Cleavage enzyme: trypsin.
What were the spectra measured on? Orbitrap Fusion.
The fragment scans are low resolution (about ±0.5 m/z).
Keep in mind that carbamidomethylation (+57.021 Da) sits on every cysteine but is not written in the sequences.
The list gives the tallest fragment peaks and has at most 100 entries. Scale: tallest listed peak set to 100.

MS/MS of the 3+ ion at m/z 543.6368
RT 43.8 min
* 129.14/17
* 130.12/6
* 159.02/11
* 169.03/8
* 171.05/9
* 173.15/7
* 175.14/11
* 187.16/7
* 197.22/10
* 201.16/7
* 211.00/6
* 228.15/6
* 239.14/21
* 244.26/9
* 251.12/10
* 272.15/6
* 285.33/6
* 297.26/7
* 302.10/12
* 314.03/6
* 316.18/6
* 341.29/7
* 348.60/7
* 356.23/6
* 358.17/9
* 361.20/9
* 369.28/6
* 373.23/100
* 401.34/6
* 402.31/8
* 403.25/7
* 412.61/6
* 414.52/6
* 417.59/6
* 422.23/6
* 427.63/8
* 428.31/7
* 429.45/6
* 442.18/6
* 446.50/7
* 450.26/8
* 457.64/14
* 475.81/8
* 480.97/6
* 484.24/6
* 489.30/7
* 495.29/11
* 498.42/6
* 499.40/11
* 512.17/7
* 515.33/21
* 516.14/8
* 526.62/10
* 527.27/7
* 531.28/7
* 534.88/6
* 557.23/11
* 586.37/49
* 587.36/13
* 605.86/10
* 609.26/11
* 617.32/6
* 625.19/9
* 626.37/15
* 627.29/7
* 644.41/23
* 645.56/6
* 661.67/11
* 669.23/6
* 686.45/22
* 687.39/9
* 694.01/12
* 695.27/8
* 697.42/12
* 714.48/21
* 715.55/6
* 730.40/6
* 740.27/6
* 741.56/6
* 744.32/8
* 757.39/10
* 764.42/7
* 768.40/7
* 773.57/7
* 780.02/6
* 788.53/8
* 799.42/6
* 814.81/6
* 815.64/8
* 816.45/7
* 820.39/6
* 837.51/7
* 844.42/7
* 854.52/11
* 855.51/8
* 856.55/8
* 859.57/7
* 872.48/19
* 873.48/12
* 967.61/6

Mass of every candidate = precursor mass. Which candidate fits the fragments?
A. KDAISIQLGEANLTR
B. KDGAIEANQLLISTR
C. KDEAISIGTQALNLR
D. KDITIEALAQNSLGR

C, i.e. KDEAISIGTQALNLR.

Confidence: firm
Explained peaks: 373.23 [b3] | 586.37 [y5] | 644.41 [b6] | 714.48 [y6] | 515.33 [y4] | 872.48 [y8] | 626.37 [b6-H2O] | 587.36 [y5 13C] | 873.48 [y8 13C] | 697.42 [y6-NH3] | 557.23 [b5] | 854.52 [y8-H2O] | 175.14 [y1] | 757.39 [b7] | 244.26 [b2] | 402.31 [y3] | 516.14 [y4 13C] | 715.55 [y6 13C] | 645.56 [b6 13C]